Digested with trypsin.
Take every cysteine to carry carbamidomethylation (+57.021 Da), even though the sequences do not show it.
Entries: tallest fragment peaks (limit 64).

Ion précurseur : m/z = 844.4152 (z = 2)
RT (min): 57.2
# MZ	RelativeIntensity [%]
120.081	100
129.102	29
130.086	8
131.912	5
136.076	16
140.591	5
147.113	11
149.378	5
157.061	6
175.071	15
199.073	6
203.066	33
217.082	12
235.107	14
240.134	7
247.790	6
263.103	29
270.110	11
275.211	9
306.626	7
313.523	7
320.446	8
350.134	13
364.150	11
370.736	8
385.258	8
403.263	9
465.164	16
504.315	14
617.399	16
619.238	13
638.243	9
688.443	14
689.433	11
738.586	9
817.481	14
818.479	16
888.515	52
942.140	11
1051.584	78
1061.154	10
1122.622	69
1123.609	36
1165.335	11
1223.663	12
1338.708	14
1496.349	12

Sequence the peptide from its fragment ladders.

The precursor is at m/z 844.4152, its charge is 2+, and its neutral mass is 1686.816 Da.

Reading from the C-terminal end, the y series starts at water plus a proton (19.018):
y1 147.113: +128.095 = K
y2 275.211: +128.098 = K
y3 403.263: +128.052 = Q
y4 504.315: +101.052 = T
y5 617.399: +113.084 = L/I
y6 688.443: +71.044 = A
y7 817.481: +129.038 = E
y8 888.515: +71.034 = A
y9 1051.584: +163.069 = Y
y10 1122.622: +71.038 = A
y11 1223.663: +101.041 = T
y12 1338.708: +115.045 = D
From the last y ion to the whole peptide (MH+): 349.12 = an unassigned stretch

We read the b series from the N-terminus, starting from a proton (1.007):
b2 203.066: +202.059 = a mass that would fit A + M, or D + S
b3 350.134: +147.068 = F
b4 465.164: +115.030 = D

That gives <gap 202.059>FDTAYAEALTQKK; these steps do not settle the rest. L is written for L/I.

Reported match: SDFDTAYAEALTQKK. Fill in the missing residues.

The gap of 202.059 is SD, calculated 202.059.
Calculated mass 1686.810 Da; observed 1686.816 Da.

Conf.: 0.99
Annotation: 147.113 -> y1 | 275.211 -> y2 | 403.263 -> y3 | 504.315 -> y4 | 617.399 -> y5 | 688.443 -> y6 | 817.481 -> y7 | 888.515 -> y8 | 1051.584 -> y9 | 1122.622 -> y10 | 1223.663 -> y11 | 1338.708 -> y12 | 203.066 -> b2 | 350.134 -> b3 | 465.164 -> b4 | 129.102 -> y1-H2O | 130.086 -> y1-NH3 | 385.258 -> y3-H2O | 619.238 -> b6-H2O | 175.071 -> a2 | 199.073 -> int. DT-H2O | 217.082 -> int. DT | 235.107 -> int. AY | 263.103 -> int. DF | 364.150 -> int. FDT | 120.081 -> imm F | 136.076 -> imm Y